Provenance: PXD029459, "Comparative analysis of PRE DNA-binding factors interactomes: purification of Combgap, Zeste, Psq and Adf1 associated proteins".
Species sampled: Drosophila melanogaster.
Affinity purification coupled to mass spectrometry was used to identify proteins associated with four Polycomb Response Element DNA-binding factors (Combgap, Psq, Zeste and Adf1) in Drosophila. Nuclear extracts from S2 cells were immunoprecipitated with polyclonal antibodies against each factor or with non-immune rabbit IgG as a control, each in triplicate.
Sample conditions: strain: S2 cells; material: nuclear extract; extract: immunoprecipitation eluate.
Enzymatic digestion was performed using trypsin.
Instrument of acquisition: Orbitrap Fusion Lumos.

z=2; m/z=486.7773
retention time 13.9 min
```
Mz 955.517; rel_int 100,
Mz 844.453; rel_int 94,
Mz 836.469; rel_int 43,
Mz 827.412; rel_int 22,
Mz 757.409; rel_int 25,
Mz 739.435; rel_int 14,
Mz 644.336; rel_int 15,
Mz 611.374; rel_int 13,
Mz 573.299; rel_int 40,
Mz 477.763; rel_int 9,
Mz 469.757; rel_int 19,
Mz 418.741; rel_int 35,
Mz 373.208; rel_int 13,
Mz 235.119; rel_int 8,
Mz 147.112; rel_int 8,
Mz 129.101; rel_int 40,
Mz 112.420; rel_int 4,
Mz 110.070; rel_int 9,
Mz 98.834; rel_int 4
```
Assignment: KSLAPQNSK
Estimated confidence: 99%
Modified residues: none | Theoretical neutral mass: 971.5400 Da | Precursor mass error: +0.1 ppm | Matched intensity: 38% | Cleavages seen: 4 of 8 | Precursor neutral mass: 971.540 Da | Order not fixed by the main ion series: S2-L3, P5-S8
Labelled peaks: 147.11 -> y1, 573.30 -> y5, 644.34 -> y6, 844.45 -> y8, 129.10 -> y1-H2O